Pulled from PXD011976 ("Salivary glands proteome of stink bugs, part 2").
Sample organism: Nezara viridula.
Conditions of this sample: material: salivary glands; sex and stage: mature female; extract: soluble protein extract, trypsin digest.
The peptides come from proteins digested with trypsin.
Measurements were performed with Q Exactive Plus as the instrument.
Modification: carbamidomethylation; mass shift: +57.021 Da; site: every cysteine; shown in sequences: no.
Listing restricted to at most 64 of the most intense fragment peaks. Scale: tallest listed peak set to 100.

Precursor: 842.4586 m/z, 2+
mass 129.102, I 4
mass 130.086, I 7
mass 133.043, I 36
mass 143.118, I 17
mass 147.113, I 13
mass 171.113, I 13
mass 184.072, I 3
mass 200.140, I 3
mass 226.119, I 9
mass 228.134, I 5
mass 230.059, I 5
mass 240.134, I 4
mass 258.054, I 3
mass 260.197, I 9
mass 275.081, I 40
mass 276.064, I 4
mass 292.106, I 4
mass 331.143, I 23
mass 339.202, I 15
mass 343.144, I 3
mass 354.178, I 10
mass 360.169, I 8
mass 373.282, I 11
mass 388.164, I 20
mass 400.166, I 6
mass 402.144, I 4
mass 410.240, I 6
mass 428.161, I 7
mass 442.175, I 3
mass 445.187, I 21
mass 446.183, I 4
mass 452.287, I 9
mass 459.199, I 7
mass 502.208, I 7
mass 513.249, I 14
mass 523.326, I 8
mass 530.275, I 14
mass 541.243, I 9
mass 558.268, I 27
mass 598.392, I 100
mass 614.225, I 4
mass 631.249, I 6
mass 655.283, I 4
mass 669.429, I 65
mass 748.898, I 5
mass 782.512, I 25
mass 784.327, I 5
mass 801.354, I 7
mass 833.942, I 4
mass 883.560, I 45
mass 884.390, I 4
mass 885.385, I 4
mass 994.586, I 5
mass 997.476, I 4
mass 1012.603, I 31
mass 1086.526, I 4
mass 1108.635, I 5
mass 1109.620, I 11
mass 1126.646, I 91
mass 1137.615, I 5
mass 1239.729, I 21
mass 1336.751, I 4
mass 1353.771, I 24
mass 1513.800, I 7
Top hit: AVCNINETIAPQLIK
ID confidence: 99%
Mods: only the fixed ones
Mass error: +0.1 ppm
Backbone bonds with an ion: 12 of 14
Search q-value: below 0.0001
Source protein: Enolase (NEZAVI_LOCUS12831, A0A9P0HMG5)
Neutral mass: 1682.903 Da
Order not shown by the fragments: A1-V2, P11-Q12
Identified fragments: 147.11 = y1 | 260.20 = y2 | 373.28 = y3 | 598.39 = y5 | 669.43 = y6 | 782.51 = y7 | 883.56 = y8 | 1012.60 = y9 | 1126.65 = y10 | 1239.73 = y11 | 1353.77 = y12 | 1513.80 = y13 | 171.11 = b2 | 331.14 = b3 | 445.19 = b4 | 558.27 = b5 | 801.35 = b7 | 1086.53 = b10 | 129.10 = y1-H2O | 130.09 = y1-NH3 | 994.59 = y9-H2O | 1108.64 = y10-H2O | 1109.62 = y10-NH3 | 1336.75 = y12-NH3 | 748.90 = y13-NH3^2 | 428.16 = b4-NH3 | 541.24 = b5-NH3 | 655.28 = b6-NH3 | 784.33 = b7-NH3 | 884.39 = b8-H2O | 997.48 = b9-H2O | 143.12 = a2 | 530.28 = a5 | 833.94 = precursor-NH3^2 | 200.14 = int. NI-CO | 226.12 = int. PQ | 228.13 = int. NI | 275.08 = int. CN | 339.20 = int. PQL | 388.16 = int. CNI | 410.24 = int. IAPQ | 452.29 = int. PQLI | 502.21 = int. CNIN | 133.04 = Imm-C(cam) | 885.39 = b8-H2O 13C